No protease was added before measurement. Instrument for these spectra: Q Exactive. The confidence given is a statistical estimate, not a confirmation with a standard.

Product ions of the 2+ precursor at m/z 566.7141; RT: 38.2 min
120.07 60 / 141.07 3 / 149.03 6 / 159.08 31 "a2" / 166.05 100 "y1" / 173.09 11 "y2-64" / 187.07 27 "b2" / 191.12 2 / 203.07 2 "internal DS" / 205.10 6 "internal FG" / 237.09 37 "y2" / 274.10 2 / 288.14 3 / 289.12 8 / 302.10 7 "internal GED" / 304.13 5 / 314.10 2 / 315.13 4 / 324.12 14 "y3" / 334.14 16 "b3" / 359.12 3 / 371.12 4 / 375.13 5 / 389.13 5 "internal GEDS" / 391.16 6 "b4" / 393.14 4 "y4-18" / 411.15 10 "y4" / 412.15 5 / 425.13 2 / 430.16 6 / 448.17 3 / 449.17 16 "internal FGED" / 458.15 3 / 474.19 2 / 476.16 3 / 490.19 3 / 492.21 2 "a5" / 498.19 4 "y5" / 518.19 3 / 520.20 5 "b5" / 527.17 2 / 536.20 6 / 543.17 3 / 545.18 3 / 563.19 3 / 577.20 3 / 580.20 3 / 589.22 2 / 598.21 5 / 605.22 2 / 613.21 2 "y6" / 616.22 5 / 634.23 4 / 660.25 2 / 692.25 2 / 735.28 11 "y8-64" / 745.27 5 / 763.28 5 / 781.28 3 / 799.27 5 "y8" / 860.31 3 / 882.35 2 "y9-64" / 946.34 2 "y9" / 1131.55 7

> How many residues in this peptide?
11 residues.

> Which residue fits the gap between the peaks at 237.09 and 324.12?
The two peaks differ by 87.03; this matches serine (S), residue mass 87.03.

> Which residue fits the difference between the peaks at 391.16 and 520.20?
The two peaks differ by 129.04; this matches glutamate (E), residue mass 129.04.

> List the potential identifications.
DAFGEDSSSAM[+15.9949] (99%)

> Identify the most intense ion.
The peak at m/z 166.05 is assigned to y1, which represents the last residue (M), charge 1+.

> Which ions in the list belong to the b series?
b2, b3, b4 and b5.

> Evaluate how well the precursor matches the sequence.
Theoretical m/z = 566.7086, thus error = +9.7 ppm.